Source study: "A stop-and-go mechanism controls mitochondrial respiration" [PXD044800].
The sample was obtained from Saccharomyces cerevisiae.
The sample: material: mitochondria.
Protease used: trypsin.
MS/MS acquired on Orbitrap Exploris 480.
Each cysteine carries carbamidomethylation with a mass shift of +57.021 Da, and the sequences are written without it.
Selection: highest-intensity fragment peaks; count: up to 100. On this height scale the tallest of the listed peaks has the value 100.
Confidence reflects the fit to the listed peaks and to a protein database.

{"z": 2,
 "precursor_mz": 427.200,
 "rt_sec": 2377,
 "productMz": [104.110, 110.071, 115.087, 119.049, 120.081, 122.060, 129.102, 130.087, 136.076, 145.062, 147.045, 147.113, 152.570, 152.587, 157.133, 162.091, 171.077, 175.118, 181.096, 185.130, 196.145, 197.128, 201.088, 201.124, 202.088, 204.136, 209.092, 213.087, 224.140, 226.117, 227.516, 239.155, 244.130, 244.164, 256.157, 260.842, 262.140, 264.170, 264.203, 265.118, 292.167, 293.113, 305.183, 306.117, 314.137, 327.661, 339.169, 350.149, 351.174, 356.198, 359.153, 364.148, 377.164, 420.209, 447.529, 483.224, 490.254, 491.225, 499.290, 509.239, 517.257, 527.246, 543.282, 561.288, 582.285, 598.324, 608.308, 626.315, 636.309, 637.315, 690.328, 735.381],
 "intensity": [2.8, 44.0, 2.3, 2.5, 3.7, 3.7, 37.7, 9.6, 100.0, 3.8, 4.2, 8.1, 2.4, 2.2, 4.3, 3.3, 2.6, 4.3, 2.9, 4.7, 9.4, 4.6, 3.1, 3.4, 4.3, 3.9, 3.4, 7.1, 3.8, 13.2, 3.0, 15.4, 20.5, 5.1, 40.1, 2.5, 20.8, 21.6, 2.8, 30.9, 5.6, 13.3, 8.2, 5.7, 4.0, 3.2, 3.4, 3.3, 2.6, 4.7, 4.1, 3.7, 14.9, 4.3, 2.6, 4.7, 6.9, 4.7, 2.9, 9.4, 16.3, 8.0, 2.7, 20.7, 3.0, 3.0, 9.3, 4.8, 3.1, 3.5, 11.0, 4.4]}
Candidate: YEALDKD 0.98
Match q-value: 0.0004
From protein: Protein CBP3, mitochondrial (CBP3, P21560)
Organism: Saccharomyces cerevisiae
Precursor neutral mass: 852.385 Da
Ion assignments: 136.076 Y immonium; 244.130 y2-H2O; 262.140 y2; 265.118 a2; 293.113 b2; 359.153 y3-H2O; 364.148 b3; 377.164 y3; 490.254 y4; 543.282 y5-H2O; 561.288 y5; 690.328 y6